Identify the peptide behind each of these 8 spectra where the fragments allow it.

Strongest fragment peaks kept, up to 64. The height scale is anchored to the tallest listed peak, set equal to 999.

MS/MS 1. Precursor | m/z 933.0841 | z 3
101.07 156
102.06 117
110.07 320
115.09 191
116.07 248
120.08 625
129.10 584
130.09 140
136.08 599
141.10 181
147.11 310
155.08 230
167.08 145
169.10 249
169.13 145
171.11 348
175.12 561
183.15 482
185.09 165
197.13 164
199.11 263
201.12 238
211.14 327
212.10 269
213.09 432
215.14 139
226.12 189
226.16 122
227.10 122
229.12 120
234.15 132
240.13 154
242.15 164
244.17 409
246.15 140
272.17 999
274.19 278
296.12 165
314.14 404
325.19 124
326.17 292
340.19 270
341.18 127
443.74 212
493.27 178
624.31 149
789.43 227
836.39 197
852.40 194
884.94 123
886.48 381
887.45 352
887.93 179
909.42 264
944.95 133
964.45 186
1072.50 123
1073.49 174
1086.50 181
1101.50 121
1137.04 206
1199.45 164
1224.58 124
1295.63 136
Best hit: TPDLTVS(ph)DDERFEYYPPAFAEVR (0.75); else TPDLT(ph)VSDDERFEYYPPAFAEVR (0.10)
The doubt is over which residue is modified.
Precursor neutral mass: 2796.230 Da
Ions assigned (top candidate):
  175.12 y1
  274.19 y2
  789.43 y7
  886.48 y8
  443.74 y8++
  944.95 y15++
  199.11 b2
  314.14 b3
  1137.04 y19-H3PO4++
  296.12 b3-H2O
  171.11 a2
  326.17 int PDL
  102.06 Imm-E
  120.08 Imm-F
  136.08 Imm-Y

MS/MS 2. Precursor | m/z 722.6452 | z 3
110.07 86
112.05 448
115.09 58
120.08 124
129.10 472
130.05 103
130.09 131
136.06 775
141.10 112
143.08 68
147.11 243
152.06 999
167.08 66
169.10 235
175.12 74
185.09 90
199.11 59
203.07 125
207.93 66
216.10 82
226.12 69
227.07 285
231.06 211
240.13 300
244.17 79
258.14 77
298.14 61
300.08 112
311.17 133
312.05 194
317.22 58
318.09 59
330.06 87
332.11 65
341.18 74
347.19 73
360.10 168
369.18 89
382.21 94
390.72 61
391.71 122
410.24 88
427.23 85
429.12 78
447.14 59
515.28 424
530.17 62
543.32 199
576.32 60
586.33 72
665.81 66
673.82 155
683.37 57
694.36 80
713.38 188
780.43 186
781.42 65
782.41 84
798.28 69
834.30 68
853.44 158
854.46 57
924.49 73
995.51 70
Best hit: (ac)-SDDSTTNAPAAAAAS(ph)PTPAAEK (0.99)
Theoretical neutral mass: 2164.9162 Da
Cleavages seen: 7 of 21
Precursor neutral mass: 2164.914 Da
Stretches of unproven order: T5-S15, P16-T17, P18-A19, A20-E21
Ions assigned:
  147.11 y1
  347.19 y3
  515.28 y5
  258.14 y5++
  713.38 y7
  130.05 b1
  360.10 b3
  447.14 b4
  129.10 y1-H2O
  130.09 y1-NH3
  782.41 y8-H3PO4
  391.71 y8-H3PO4++
  853.44 y9-H3PO4
  427.23 y9-H3PO4++
  924.49 y10-H3PO4
  995.51 y11-H3PO4
  227.07 b2-H2O
  429.12 b4-H2O
  530.17 b5-H2O
  332.11 a3
  240.13 int APA
  300.08 int DDS-H2O
  311.17 int APAA
  318.09 int DDS
  341.18 int TPAA
  369.18 int PAAE

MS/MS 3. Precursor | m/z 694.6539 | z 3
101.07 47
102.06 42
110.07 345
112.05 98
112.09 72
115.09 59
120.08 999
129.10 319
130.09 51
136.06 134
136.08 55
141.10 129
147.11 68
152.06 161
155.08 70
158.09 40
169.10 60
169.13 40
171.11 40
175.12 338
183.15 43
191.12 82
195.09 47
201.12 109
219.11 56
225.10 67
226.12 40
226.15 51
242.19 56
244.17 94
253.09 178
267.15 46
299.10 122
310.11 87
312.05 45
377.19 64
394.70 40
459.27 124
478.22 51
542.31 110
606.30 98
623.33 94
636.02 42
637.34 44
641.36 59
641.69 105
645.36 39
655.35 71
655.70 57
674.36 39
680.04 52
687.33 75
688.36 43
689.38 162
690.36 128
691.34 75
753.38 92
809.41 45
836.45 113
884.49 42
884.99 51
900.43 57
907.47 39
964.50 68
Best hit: KLSEQS(ph)PGFGAFFM(ox)GNIR (0.80); else KLS(ph)EQSPGFGAFFM(ox)GNIR (0.10)
The doubt is over which residue is modified.
Precursor neutral mass: 2080.940 Da
Ions assigned (top candidate):
  175.12 y1
  459.27 y4
  606.30 y5
  753.38 y6
  377.19 y6++
  900.43 y7
  242.19 b2
  158.09 y1-NH3
  542.31 y5-CH4SO
  689.38 y6-CH4SO
  836.45 y7-CH4SO
  964.50 y9-CH4SO
  809.41 b8-H3PO4
  101.07 Imm-Q
  102.06 Imm-E
  112.09 Imm-R-NH3
  120.08 Imm-F

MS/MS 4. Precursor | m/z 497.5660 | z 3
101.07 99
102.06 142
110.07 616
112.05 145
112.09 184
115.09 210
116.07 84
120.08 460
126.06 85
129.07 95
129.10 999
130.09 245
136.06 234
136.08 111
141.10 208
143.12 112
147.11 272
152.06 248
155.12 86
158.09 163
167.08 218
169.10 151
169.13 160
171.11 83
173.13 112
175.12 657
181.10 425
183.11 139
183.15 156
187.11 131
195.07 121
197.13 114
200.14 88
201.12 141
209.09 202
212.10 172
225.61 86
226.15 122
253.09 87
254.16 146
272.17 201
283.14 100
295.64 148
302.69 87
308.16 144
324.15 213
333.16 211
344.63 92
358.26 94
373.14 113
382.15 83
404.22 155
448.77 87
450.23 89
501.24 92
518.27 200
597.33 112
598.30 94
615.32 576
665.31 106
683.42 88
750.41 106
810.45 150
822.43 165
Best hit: RSS(ph)HGTGLPNASAR (0.45); else RS(ph)SHGTGLPNASAR (0.40)
The doubt is over which residue is modified.
Precursor neutral mass: 1489.676 Da
Ions assigned (top candidate):
  175.12 y1
  404.22 y4
  518.27 y5
  615.32 y6
  308.16 y6++
  382.15 b7++
  158.09 y1-NH3
  501.24 y5-NH3
  225.61 b4-H3PO4++
  344.63 b6-H2O++
  665.31 b7-H3PO4
  333.16 b7-H3PO4++
  373.14 b7-H2O++
  283.14 int PNA
  110.07 Imm-H
  112.09 Imm-R-NH3

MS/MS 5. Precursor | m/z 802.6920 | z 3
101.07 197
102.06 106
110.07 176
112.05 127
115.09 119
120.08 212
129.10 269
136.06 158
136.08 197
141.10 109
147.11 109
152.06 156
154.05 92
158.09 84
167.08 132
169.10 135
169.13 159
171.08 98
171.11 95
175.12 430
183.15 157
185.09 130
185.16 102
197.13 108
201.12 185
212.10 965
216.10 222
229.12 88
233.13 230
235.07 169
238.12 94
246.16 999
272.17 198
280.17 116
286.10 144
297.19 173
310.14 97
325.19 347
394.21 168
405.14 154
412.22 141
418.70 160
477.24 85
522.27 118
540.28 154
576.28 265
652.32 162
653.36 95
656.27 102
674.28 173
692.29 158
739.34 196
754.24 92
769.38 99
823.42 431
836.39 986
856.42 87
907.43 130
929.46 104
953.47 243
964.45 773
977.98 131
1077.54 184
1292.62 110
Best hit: SM(ox)STSS(ph)IPNISQLGAPYGASDAR (0.35); else SM(ox)S(ph)TSSIPNISQLGAPYGASDAR (0.25); else SM(ox)STS(ph)SIPNISQLGAPYGASDAR (0.20); else SM(ox)ST(ph)SSIPNISQLGAPYGASDAR (0.10)
The doubt is over which residue is modified.
Precursor neutral mass: 2405.054 Da
Ions assigned (top candidate):
  175.12 y1
  246.16 y2
  576.28 y6
  739.34 y7
  836.39 y8
  418.70 y8++
  907.43 y9
  964.45 y10
  1077.54 y11
  1292.62 y13
  235.07 b2
  158.09 y1-NH3
  216.10 y4-NH3++
  171.08 b2-CH4SO
  405.14 b4-H2O
  692.29 b7-H3PO4
  325.19 int IPN
  412.22 int PNIS
  540.28 int PNISQ
  653.36 int PNISQL
  101.07 Imm-Q
  136.08 Imm-Y

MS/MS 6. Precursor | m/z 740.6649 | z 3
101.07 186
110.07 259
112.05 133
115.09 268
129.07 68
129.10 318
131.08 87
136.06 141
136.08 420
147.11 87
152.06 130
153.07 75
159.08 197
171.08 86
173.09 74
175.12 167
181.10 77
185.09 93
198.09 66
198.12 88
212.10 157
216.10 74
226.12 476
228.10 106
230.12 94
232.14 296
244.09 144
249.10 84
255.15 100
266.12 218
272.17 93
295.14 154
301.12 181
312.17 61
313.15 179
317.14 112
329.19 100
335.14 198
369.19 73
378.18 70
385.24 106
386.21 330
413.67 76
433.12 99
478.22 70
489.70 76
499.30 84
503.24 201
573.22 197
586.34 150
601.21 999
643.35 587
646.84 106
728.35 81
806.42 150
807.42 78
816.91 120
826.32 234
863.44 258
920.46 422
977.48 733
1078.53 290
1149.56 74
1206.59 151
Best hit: HQS(ph)PAPQSTGATGGGYGSLGGPR (0.99)
Theoretical neutral mass: 2218.9757 Da
Cleavages seen: 18 of 22
Precursor neutral mass: 2218.973 Da
Stretches of unproven order: H1-Q2, P4-A5, P6-Q7, S8-T9
Ions assigned:
  175.12 y1
  272.17 y2
  329.19 y3
  386.21 y4
  499.30 y5
  586.34 y6
  643.35 y7
  806.42 y8
  863.44 y9
  920.46 y10
  977.48 y11
  1078.53 y12
  1149.56 y13
  1206.59 y14
  266.12 b2
  433.12 b3
  601.21 b5
  826.32 b7
  413.67 b7++
  255.15 y2-NH3
  312.17 y3-NH3
  369.19 y4-NH3
  249.10 b2-NH3
  335.14 b3-H3PO4
  503.24 b5-H3PO4
  728.35 b7-H3PO4
  573.22 a5
  129.07 int GA
  131.08 int TG-CO
  159.08 int TG
  173.09 int AT
  198.09 int QS-H2O
  198.12 int PQ-CO
  212.10 int GGP
  216.10 int QS
  226.12 int PQ
  230.12 int TGA
  295.14 int PQS-H2O
  313.15 int PQS
  101.07 Imm-Q
  110.07 Imm-H
  136.08 Imm-Y

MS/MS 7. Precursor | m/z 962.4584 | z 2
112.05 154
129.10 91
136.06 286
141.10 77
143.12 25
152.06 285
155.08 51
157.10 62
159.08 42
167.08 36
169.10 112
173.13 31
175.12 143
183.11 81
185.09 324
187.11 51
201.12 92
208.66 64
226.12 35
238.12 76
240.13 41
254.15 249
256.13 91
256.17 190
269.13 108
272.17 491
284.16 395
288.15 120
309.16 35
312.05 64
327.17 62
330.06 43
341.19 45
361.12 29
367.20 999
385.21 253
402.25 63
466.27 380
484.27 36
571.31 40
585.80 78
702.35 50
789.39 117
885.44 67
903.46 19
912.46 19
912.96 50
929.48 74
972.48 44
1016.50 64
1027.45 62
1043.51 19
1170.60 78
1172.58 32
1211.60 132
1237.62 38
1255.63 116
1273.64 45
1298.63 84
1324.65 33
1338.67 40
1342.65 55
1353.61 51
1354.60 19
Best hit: (ac)-AAVTVSPAASPTSTTTS(ph)PR (0.90)
Theoretical neutral mass: 1922.8987 Da
Cleavages seen: 8 of 18
Precursor neutral mass: 1922.902 Da
Stretches of unproven order: A1-A2, P7-S10, P11-S17
Ions assigned:
  175.12 y1
  272.17 y2
  1027.45 y9
  1353.61 y13
  185.09 b2
  284.16 b3
  385.21 b4
  484.27 b5
  571.31 b6
  929.48 y9-H3PO4
  1016.50 y10-H3PO4
  1255.63 y13-H3PO4
  1342.65 y14-H3PO4
  167.08 b2-H2O
  367.20 b4-H2O
  466.27 b5-H2O
  157.10 a2
  256.17 a3
  141.10 int PA-CO
  159.08 int AS
  169.10 int PA
  173.13 int VT-CO
  183.11 int VT-H2O
  187.11 int VS
  201.12 int VT
  238.12 int SPA-H2O
  240.13 int PAA
  256.13 int SPA
  288.15 int TVS
  327.17 int SPAA

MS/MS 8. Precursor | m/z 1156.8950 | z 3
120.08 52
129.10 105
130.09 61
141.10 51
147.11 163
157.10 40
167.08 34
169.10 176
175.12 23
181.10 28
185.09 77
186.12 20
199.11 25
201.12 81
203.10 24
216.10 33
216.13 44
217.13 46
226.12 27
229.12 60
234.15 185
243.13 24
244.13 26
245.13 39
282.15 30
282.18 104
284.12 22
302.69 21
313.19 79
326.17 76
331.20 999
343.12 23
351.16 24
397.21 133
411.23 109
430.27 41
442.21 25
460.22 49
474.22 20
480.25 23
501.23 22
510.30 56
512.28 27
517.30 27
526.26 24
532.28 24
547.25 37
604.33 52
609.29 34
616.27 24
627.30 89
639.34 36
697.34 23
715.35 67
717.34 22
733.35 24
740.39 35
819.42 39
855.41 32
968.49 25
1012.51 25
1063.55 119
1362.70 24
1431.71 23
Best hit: DLPALETDLGSGAIDSSALIS(ph)PTTPFSQSSVPSK (0.80); else DLPALETDLGS(ph)GAIDSSALISPTTPFSQSSVPSK (0.05)
The doubt is over which residue is modified.
Precursor neutral mass: 3467.663 Da
Ions assigned (top candidate):
  147.11 y1
  234.15 y2
  331.20 y3
  430.27 y4
  517.30 y5
  604.33 y6
  819.42 y8
  1063.55 y10
  532.28 y10++
  1362.70 y13
  229.12 b2
  326.17 b3
  397.21 b4
  510.30 b5
  639.34 b6
  740.39 b7
  855.41 b8
  968.49 b9
  129.10 y1-H2O
  130.09 y1-NH3
  216.13 y2-H2O
  313.19 y3-H2O
  157.10 y3-H2O++
  1431.71 y14-H3PO4
  201.12 a2
  141.10 int PA-CO
  167.08 int PS-H2O
  169.10 int PA
  181.10 int PT-H2O
  185.09 int PS
  199.11 int PT
  203.10 int TT
  216.10 int SQ
  217.13 int PF-CO
  243.13 int LE
  245.13 int PF
  282.18 int LPA
  411.23 int PALE
  460.22 int PFSQ
  512.28 int PALET
  547.25 int PFSQS
  627.30 int PALETD
  120.08 Imm-F

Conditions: The sample analysed here came from Neurospora crassa. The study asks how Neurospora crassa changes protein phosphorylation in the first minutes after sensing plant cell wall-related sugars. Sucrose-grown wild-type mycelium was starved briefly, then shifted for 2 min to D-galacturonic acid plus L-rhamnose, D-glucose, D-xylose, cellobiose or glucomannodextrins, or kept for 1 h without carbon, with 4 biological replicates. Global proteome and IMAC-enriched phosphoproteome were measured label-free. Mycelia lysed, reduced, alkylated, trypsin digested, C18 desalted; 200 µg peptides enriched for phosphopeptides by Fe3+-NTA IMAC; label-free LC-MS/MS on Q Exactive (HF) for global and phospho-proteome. The proteins had been digested by trypsin.